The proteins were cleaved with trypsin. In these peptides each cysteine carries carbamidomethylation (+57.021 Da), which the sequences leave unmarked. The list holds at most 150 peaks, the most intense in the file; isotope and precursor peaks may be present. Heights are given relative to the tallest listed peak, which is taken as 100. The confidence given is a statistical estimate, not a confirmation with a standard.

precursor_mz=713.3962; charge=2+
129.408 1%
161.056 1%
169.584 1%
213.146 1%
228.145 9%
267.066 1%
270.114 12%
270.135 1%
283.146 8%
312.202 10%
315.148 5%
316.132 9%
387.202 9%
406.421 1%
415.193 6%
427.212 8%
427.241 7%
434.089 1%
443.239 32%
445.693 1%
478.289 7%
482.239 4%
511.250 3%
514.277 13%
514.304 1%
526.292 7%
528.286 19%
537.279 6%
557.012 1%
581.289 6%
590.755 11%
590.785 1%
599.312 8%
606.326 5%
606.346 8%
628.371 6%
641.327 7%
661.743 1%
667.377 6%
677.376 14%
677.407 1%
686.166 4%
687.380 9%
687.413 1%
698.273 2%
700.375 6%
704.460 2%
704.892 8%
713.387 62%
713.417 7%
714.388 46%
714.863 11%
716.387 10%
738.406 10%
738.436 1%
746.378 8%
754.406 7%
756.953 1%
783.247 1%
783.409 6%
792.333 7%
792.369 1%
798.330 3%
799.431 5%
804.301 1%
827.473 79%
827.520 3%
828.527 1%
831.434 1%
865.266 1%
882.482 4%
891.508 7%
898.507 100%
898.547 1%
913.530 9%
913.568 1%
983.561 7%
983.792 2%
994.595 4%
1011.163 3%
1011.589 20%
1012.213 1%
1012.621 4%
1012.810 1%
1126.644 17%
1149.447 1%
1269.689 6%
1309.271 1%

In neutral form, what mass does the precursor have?
Using (m/z − 1.00728) × 2, the mass is 1424.778 Da.

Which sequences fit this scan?
VGSGNLALSLAPNGR [0.99]

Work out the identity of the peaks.
283.146 b4-H2O, 387.202 a5, 415.193 b5, 443.239 y4, 511.250 b6-NH3, 514.277 y5, 528.286 b6, 599.312 b7, 704.892 parent-NH3++, 799.431 b9, 827.473 y8, 898.507 y9, 983.561 b11, 1011.589 y10, 1269.689 y13

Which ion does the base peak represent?
m/z 898.507 is assigned as y9, that is, the last 9 residues (ALSLAPNGR), charge 1+.

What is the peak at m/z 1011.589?
The ion at m/z 1011.589 is y10, corresponding to the last 10 residues (LALSLAPNGR), charge 1+.

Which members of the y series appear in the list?
y4, y5, y8, y9, y10 and y13.

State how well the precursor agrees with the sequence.
The error is +3.0 ppm, given a calculated m/z of 713.3941.